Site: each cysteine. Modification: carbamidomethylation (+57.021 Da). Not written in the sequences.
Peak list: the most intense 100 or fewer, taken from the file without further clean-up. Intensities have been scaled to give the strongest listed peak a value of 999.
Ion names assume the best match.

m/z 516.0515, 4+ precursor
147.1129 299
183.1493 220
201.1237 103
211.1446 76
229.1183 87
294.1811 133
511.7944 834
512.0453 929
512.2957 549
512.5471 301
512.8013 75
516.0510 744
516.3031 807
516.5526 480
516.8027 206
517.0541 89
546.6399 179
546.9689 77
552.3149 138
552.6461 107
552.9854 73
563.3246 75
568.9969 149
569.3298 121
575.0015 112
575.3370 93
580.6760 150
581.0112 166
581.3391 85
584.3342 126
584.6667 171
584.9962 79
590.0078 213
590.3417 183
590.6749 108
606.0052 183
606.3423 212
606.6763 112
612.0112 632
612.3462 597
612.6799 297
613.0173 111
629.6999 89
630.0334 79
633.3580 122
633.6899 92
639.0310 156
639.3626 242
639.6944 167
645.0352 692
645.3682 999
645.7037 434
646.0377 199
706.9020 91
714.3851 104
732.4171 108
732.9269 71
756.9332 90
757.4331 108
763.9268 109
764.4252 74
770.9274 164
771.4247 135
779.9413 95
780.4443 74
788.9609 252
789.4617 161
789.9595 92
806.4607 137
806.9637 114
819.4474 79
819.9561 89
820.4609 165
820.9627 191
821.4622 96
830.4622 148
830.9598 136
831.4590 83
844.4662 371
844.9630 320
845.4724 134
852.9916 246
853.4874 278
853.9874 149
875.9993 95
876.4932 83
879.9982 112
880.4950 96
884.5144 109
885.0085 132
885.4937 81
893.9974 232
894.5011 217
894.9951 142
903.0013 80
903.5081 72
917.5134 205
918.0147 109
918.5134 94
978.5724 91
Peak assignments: 147.1129 [y1] | 294.1811 [y2] | 978.5724 [y8] | 732.4171 [y12++] | 788.9609 [y13++] | 852.9916 [y14++] | 568.9969 [y14+++] | 917.5134 [y15++] | 612.0112 [y15+++] | 645.0352 [y16+++] | 552.3149 [b14+++] | 884.5144 [b15++] | 590.0078 [b15+++] | 639.0310 [b16+++] | 211.1446 [b2-NH3] | 819.4474 [b14-NH3++] | 875.9993 [b15-NH3++] | 511.7944 [p-NH3++++] | 516.0510 [p++++] | 201.1237 [internal LS] | 229.1183 [internal VE] | 512.0453 [p-NH3++++ isotope] | 512.2957 [p-NH3++++ 2nd isotope] | 512.5471 [p-NH3++++ 3rd isotope] | 516.3031 [p++++ isotope] | 516.5526 [p++++ 2nd isotope] | 516.8027 [p++++ 3rd isotope] | 552.6461 [b14+++ isotope] | 552.9854 [b14+++ 2nd isotope] | 569.3298 [y14+++ isotope] | 590.3417 [b15+++ isotope] | 590.6749 [b15+++ 2nd isotope] | 612.3462 [y15+++ isotope] | 612.6799 [y15+++ 2nd isotope] | 613.0173 [y15+++ 3rd isotope] | 639.3626 [b16+++ isotope] | 639.6944 [b16+++ 2nd isotope] | 645.3682 [y16+++ isotope] | 645.7037 [y16+++ 2nd isotope] | 646.0377 [y16+++ 3rd isotope] | 789.4617 [y13++ isotope] | 789.9595 [y13++ 2nd isotope] | 819.9561 [b14-NH3++ isotope] | 820.4609 [b14-NH3++ 2nd isotope] | 820.9627 [b14-NH3++ 3rd isotope] | 853.4874 [y14++ isotope] | 853.9874 [y14++ 2nd isotope] | 876.4932 [b15-NH3++ isotope] | 885.0085 [b15++ isotope] | 918.0147 [y15++ isotope] | 918.5134 [y15++ 2nd isotope]
Top candidate: KVEQLSRELSTLRNLFK, probability 99%
Modified residues: none; Chemical formula: C91H157N27O27; Mass error: +1.3 ppm; From protein: CCAAT/enhancer-binding protein beta (CEBPB, P17676); Position in protein: 316-332; Measured neutral mass: 2060.177 Da

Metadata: Species sampled: Homo sapiens. Sample conditions: strain: U2OS; treatment: hydroxyurea; time: 2 h; extract: His10-SUMO-2 conjugate purification (denaturing). Proteins were proteolysed with trypsin. Note that fragmentation was by HCD.